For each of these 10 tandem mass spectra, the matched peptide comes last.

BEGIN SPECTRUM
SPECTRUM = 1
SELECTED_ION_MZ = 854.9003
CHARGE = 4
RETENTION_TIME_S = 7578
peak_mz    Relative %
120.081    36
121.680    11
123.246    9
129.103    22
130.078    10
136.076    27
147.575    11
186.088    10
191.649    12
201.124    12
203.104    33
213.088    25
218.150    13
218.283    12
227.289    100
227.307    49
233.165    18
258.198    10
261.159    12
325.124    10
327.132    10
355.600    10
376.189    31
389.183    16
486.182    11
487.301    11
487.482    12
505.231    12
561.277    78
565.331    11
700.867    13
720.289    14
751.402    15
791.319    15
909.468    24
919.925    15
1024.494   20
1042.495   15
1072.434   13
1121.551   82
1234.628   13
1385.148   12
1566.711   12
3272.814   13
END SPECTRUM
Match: LFDEYQIDYIIHGDDPC[+45.9877]VLPDGTDAYALAK (90%)
Interpreted peaks:
y11: 1121.55
y11^2+: 561.28
Imm-F: 120.08
b3: 376.19
Imm-Y: 136.08
int(DP): 213.09
y9: 909.47
y1-18: 129.10
y10: 1024.49
a2: 233.17
y7: 751.40
y2: 218.15
y12: 1234.63
b2: 261.16
b4: 505.23
y2-17: 201.12
y5: 565.33
int(PDGTD): 486.18

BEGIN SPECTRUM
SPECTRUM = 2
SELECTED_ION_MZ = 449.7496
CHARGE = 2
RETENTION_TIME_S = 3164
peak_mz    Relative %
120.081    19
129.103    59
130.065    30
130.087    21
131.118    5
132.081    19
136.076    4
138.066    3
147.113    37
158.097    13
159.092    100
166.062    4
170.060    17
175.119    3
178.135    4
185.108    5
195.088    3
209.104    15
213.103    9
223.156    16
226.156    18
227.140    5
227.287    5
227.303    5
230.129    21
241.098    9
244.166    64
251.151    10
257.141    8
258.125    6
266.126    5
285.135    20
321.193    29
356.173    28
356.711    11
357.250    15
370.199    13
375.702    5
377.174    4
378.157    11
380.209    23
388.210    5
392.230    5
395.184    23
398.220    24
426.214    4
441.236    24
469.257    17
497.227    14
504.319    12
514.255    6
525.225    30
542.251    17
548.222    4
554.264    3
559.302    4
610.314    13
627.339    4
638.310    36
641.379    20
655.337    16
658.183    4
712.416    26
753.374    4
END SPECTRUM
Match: WAHFLPK (99%)
Interpreted peaks:
Imm-W: 159.09
y2: 244.17
y1-18: 129.10
y1: 147.11
y5^2+: 321.19
int(AHF): 356.17
y6: 712.42
prec-17^2+: 441.24
int(HFL): 398.22
b3: 395.18
a2: 230.13
y1-17: 130.09
y5: 641.38
int(HF): 285.14
Imm-F: 120.08
y2-18: 226.16
b4: 542.25
int(AHFL): 469.26
b5: 655.34
int(AH): 209.10
y3: 357.25
y4: 504.32
y6^2+: 356.71
int(HF-28): 257.14
a4: 514.26
b2: 258.13
y2-17: 227.14
a5: 627.34
b3-18: 377.17

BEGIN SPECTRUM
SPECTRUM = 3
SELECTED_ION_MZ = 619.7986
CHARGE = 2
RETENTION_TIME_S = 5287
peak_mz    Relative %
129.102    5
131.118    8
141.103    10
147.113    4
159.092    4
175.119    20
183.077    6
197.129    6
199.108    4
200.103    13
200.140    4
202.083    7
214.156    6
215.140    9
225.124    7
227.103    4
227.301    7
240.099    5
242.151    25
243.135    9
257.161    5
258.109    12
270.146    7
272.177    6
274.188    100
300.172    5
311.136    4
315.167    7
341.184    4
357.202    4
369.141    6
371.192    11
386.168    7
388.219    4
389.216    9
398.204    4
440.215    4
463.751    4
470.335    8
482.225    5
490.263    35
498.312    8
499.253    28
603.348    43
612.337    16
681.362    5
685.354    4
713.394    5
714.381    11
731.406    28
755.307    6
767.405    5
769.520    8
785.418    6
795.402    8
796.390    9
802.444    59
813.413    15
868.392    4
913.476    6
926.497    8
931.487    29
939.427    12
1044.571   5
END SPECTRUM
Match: IWAISDGSC[+45.9877]LK (90%)
Interpreted peaks:
y9: 939.43
y7: 755.31
a2: 272.18
y1-18: 129.10
b2: 300.17
y1: 147.11
y8: 868.39
Imm-W: 159.09

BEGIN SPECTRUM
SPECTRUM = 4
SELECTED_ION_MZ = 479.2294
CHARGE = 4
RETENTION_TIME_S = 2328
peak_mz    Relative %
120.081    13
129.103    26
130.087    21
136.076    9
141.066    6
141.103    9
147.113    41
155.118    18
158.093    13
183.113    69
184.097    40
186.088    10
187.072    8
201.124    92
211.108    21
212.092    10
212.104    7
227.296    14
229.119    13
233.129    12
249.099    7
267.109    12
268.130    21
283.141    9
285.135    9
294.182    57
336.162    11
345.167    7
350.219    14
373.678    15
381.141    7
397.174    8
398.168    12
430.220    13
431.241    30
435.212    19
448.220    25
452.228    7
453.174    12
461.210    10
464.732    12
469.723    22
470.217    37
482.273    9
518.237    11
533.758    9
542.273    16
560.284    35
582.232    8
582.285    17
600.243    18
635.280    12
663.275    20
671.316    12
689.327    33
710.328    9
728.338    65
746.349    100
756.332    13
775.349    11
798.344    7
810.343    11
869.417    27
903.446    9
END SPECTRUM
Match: NAPAPNADPYSDNHFRK (90%)
Interpreted peaks:
y1: 147.11
y1-18: 129.10
y1-17: 130.09
y9^2+: 582.29
Imm-F: 120.08
a2: 158.09
b2: 186.09
y7: 903.45
Imm-Y: 136.08
y8^2+: 533.76
b3: 283.14
y7^2+: 452.23

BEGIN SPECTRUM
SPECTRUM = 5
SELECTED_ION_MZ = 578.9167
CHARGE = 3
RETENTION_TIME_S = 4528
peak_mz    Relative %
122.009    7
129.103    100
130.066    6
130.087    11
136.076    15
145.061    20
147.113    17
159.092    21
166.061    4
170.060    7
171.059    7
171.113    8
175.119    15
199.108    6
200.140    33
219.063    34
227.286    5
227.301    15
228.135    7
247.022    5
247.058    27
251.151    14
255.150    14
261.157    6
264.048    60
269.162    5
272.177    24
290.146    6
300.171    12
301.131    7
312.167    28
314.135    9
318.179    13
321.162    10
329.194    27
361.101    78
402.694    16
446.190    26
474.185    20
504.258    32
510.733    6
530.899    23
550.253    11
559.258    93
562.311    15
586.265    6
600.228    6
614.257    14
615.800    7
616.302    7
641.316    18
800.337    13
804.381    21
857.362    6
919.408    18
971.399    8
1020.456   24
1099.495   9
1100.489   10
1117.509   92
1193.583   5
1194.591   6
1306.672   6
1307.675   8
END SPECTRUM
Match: GSPC[+45.9877]NIPTDYHWGNK (99%)
Interpreted peaks:
y1-18: 129.10
y9^2+: 559.26
y9: 1117.51
int(PC[+45.9877]N): 361.10
y4: 504.26
y8: 1020.46
y13^3+: 530.90
y6: 804.38
Imm-W: 159.09
int(PC[+45.9877]NI): 474.19
b2: 145.06
y5: 641.32
y7: 919.41
y1: 147.11
y6^2+: 402.69
Imm-Y: 136.08
int(PTDYH): 614.26
int(PTDYHW): 800.34
y3: 318.18
y9-18^2+: 550.25
y1-17: 130.09
y5^2+: 321.16
y9-17: 1100.49
int(PTD): 314.14
y9-18: 1099.50
y10^2+ M+1: 616.30
y10^2+: 615.80
b6-18: 600.23
y2: 261.16
y8^2+: 510.73

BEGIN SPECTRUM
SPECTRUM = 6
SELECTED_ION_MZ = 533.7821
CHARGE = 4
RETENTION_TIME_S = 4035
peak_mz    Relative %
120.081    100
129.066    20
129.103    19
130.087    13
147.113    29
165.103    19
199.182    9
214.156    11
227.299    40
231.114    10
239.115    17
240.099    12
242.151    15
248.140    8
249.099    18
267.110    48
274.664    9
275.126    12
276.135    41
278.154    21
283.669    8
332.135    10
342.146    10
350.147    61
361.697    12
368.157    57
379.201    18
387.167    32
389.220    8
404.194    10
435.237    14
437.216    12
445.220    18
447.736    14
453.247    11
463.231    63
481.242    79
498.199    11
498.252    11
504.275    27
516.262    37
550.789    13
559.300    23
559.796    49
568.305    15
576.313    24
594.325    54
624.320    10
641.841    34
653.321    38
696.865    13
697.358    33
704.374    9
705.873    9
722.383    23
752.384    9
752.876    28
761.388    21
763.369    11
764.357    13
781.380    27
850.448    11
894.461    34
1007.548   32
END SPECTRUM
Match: EHTIIQQFQLLQHHTMK (99%)
Interpreted peaks:
Imm-F: 120.08
b4: 481.24
b4-18: 463.23
b3-18: 350.15
b3: 368.16
b5: 594.33
y9-17^2+: 559.80
b2: 267.11
int(QF): 276.14
y5: 653.32
y4: 516.26
y7: 894.46
y10^2+: 641.84
y11-17^2+: 697.36
y8: 1007.55
y1: 147.11
y6: 781.38
y8^2+: 504.28
b5-18: 576.31
y9-18^2+: 559.30
b6: 722.38
y12-17^2+: 761.39
y2: 278.15
y1-18: 129.10
b2-18: 249.10
y3: 379.20
a2: 239.12
y9^2+: 568.31
int(IQ): 242.15
y7^2+: 447.74
y1-17: 130.09
y6-17: 764.36
y11-18^2+: 696.87
b6^2+: 361.70
int(HH): 275.13
y6-18: 763.37
int(IQ-28): 214.16
y4-18: 498.25
b7: 850.45
a4: 453.25
int(QQF): 404.19
b6-18: 704.37
y11^2+: 705.87
int(FQL): 389.22
int(QF-28): 248.14

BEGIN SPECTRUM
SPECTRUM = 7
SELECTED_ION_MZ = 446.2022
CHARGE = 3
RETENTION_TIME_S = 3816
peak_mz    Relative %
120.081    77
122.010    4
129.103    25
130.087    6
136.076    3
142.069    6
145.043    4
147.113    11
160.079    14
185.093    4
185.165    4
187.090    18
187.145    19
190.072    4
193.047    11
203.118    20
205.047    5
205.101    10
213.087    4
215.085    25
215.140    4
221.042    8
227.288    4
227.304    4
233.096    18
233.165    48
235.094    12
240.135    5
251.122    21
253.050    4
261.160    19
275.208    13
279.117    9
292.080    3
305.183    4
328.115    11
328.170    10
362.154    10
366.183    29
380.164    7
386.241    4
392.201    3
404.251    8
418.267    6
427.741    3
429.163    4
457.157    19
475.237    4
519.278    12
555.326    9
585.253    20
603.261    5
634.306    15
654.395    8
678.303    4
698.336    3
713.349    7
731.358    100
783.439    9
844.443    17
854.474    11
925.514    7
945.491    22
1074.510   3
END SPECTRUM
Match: MMC[+45.9877]AAEVHLGTK (90%)
Interpreted peaks:
y1-18: 129.10
a2: 235.09
y8: 854.47
y1: 147.11
y5: 555.33
y7: 783.44
y6: 654.40
y9: 925.51
y1-17: 130.09
y4: 418.27
y3: 305.18
y10: 1074.51
y8^2+: 427.74

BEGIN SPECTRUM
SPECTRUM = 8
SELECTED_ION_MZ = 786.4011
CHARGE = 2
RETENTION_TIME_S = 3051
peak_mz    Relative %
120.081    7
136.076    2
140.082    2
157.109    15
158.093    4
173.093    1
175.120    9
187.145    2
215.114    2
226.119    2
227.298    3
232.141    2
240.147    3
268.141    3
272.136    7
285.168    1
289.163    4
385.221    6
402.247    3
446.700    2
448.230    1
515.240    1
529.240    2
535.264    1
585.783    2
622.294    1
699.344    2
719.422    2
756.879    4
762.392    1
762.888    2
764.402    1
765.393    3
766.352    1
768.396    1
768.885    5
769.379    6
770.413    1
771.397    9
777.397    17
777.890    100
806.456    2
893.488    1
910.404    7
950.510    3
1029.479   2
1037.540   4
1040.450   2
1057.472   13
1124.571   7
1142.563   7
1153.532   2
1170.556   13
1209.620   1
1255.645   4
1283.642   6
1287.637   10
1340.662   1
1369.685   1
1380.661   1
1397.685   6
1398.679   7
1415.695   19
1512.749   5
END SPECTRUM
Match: RQYSSGSSGFIIGGR (99%)
Interpreted peaks:
prec-17^2+: 777.89
y14: 1415.70
prec-18^2+: 777.40
y1-18: 157.11
b10: 1057.47
b11: 1170.56
y13: 1287.64
y1: 175.12
y3-17: 272.14
y12: 1124.57
a11: 1142.56
Imm-F: 120.08
y14-17: 1398.68
b9: 910.40
b14: 1397.69
b12: 1283.64
y4-17: 385.22
a12: 1255.65
y1-17: 158.09
y11: 1037.54
y3: 289.16
y10: 950.51
y4: 402.25
b2-17: 268.14
b11-17: 1153.53
b14^2+: 699.34
y2-17: 215.11
b10-17: 1040.45
a10: 1029.48
b9-18^2+: 446.70
y8: 806.46
Imm-Y: 136.08
y7: 719.42
b11^2+: 585.78
b10^2+: 529.24
y2: 232.14
b13: 1340.66
b2: 285.17
b4: 535.26
y9: 893.49
a14: 1369.69
b7: 766.35
b14-17: 1380.66
b3: 448.23
b5: 622.29

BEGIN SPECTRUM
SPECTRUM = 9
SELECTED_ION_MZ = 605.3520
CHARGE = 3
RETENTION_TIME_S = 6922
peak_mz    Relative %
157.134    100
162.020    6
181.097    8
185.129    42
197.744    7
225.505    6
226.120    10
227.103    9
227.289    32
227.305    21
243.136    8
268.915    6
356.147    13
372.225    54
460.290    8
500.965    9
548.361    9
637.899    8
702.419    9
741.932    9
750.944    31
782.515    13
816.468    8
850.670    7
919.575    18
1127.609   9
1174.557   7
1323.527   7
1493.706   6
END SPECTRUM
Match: AIEPEEILHALLLPGAK (90%)
Interpreted peaks:
a2: 157.13
y4: 372.23
b2: 185.13
y14^2+: 750.94
y9: 919.58
int(EPE): 356.15
y8: 782.52
int(PGA): 226.12
int(EP): 227.10
y14-18^2+: 741.93
y13^2+: 702.42
y14^3+: 500.97
y9^2+: 460.29
int(IE): 243.14
y12^2+: 637.90

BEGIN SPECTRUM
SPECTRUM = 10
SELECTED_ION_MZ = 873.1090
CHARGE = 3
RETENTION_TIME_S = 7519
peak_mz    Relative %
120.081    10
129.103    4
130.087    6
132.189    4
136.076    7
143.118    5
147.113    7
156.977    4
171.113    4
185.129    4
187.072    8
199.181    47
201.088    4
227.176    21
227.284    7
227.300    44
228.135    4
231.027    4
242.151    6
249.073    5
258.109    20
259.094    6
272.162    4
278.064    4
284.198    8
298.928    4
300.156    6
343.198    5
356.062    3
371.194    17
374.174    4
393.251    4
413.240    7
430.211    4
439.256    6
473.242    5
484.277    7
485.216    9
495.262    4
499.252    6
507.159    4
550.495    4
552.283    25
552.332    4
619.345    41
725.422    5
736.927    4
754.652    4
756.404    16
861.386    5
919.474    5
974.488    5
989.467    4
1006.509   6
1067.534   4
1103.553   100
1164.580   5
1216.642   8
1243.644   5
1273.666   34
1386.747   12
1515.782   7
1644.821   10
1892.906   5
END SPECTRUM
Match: LLGEALQC[+45.9877]VEELGLPSYHPEFVK (99%)
Interpreted peaks:
y9: 1103.55
a2: 199.18
y5: 619.35
y11: 1273.67
y9^2+: 552.28
b2: 227.18
int(GEA): 258.11
int(LGEA): 371.19
y6: 756.40
y12: 1386.75
Imm-F: 120.08
y14: 1644.82
int(PSYH): 485.22
int(GE): 187.07
y10: 1216.64
b3: 284.20
b4: 413.24
y13: 1515.78
y1: 147.11
Imm-Y: 136.08
b5: 484.28
y1-17: 130.09
int(EE): 259.09
int(LGE): 300.16
y8: 1006.51
int(LQ): 242.15
int(C[+45.9877]V): 249.07
int(LG-28): 143.12
b7: 725.42
y7: 919.47
y16: 1892.91
int(PEFV): 473.24
int(QC[+45.9877]): 278.06
int(EA): 201.09
int(AL): 185.13
int(PEF): 374.17
y8-17: 989.47
int(C[+45.9877]VEE): 507.16
y3: 393.25
y18^2+: 1067.53
int(LG): 171.11
y1-18: 129.10

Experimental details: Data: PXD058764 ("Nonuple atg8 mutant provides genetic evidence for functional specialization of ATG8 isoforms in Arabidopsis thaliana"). This one is from Arabidopsis thaliana. Sample conditions: strain: Col-0; material: seedlings, 7-day-old; extract: streptavidin pull-down of biotinylated proteins, on-bead trypsin digest. The protease used was trypsin. Precursors were fragmented using HCD; instrument: Orbitrap Exploris 480.